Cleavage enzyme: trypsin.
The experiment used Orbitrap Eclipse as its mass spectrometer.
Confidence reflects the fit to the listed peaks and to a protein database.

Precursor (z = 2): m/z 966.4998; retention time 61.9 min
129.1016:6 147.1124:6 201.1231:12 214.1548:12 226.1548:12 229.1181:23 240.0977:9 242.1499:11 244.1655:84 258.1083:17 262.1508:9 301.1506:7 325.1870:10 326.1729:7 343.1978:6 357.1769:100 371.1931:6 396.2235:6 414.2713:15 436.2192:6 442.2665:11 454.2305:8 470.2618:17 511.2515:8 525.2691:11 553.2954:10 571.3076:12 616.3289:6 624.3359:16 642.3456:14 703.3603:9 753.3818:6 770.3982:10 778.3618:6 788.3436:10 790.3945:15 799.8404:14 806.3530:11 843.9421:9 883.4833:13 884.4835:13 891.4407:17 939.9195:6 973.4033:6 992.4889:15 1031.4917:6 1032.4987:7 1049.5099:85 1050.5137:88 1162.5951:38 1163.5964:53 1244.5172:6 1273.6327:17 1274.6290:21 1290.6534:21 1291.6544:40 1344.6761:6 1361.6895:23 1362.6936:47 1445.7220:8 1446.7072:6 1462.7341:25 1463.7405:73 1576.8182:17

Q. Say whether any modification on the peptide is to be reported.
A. The answer is no.

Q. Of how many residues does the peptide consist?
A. The peptide has 19 residues.

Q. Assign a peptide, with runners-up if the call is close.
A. VEQITAQLGTTSSSDGIPK (very high)

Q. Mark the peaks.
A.
129.1016  y1-H2O
147.1124  y1
201.1231  a2
214.1548  internal-QI-CO
226.1548  y2-H2O
229.1181  b2
240.0977  internal-EQ-H2O
242.1499  internal-QI
244.1655  y2
258.1083  internal-EQ
301.1506  internal-TAQ
325.1870  internal-QIT-H2O
343.1978  internal-QIT
357.1769  b3
371.1931  internal-EQI
414.2713  y4
442.2665  a4
470.2618  b4
553.2954  b5-H2O
571.3076  b5
616.3289  y6
624.3359  b6-H2O
642.3456  b6
703.3603  y7
753.3818  b7-NH3
770.3982  b7
790.3945  y8
883.4833  b8
884.4835  b8 13C
891.4407  y9
992.4889  y10
1031.4917  y11-H2O
1032.4987  y11-H2O 13C
1049.5099  y11
1050.5137  y11 13C
1162.5951  y12
1163.5964  y12 13C
1273.6327  y13-NH3
1274.6290  y13-NH3 13C
1290.6534  y13
1361.6895  y14
1445.7220  y15-NH3
1462.7341  y15

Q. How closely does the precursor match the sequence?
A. The computed m/z is 966.4997; the error is therefore +0.2 ppm.